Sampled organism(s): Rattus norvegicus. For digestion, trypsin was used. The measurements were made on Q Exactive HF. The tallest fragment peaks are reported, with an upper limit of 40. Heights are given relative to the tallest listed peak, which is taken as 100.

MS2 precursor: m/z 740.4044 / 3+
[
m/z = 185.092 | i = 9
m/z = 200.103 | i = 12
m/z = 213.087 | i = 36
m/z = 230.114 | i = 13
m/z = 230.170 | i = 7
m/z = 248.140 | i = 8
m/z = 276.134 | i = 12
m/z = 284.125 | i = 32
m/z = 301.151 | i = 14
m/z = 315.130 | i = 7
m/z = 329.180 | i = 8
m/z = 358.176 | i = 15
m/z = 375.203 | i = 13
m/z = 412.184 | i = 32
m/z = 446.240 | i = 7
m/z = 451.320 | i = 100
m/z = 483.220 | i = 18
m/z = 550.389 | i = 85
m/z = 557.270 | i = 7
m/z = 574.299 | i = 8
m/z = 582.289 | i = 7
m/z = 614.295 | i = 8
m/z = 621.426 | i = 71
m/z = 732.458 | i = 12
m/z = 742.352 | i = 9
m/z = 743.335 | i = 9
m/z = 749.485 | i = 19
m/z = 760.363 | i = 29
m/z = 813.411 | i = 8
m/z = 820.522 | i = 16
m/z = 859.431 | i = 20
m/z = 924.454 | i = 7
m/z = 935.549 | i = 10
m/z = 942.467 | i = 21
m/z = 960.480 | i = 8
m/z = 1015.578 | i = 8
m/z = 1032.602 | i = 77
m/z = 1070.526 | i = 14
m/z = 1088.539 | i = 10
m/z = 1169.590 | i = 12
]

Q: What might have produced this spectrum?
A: QFVAQGEVTQVPDAQAVK(tmtpro) (99%)

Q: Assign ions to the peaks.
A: 185.09 int PD-CO | 200.10 int AQ | 213.09 int PD | 230.11 int TQ | 248.14 a2 | 276.13 b2 | 284.13 int PDA | 315.13 int QGE | 329.18 int VTQ | 358.18 b3-NH3 | 375.20 b3 | 412.18 int PDAQ | 446.24 b4 | 451.32 y1 | 483.22 int PDAQA | 550.39 y2 | 557.27 b5-NH3 | 574.30 b5 | 582.29 int PDAQAV | 614.30 b6-NH3 | 621.43 y3 | 732.46 y4-NH3 | 742.35 b7-H2O | 743.34 b7-NH3 | 749.49 y4 | 760.36 b7 | 820.52 y5 | 859.43 b8 | 935.55 y6 | 942.47 b9-H2O | 960.48 b9 | 1015.58 y7-NH3 | 1032.60 y7 | 1070.53 b10-H2O | 1088.54 b10 | 1169.59 b11-H2O